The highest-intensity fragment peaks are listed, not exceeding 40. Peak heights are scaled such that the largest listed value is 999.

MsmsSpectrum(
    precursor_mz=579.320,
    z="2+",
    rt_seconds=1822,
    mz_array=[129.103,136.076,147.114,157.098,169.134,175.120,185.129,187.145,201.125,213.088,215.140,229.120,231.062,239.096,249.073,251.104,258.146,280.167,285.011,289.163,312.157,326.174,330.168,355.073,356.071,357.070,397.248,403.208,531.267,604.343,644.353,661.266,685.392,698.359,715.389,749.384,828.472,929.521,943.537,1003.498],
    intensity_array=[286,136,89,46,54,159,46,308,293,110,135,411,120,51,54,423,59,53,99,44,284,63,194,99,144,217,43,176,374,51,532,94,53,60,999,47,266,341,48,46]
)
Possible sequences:
#1 VETIALQNNR (very high, 99%)
Molecular formula: C48H84N16O17 | Share of listed intensity explained: 65% | Protein match: SURP and G-patch domain-containing protein 1 (SUGP1, Q8IWZ8) | Protein positions: 281-290 | Protein's organism: Homo sapiens | Neutral mass: 1156.625 Da
Ion assignments: 715.389 [y6]; 644.353 [y5]; 229.120 [b2]; 531.267 [y4]; 929.521 [y8]; 187.145 [internal-TI-CO]; 201.125 [a2]; 312.157 [b3-H2O]; 828.472 [y7]; 330.168 [b3]; 403.208 [y3]; 175.120 [y1]; 215.140 [internal-TI]; 698.359 [y6-NH3]; 185.129 [internal-IA]; 289.163 [y2]

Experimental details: Organism of origin: Homo sapiens. The technique used to fragment the peptides was HCD.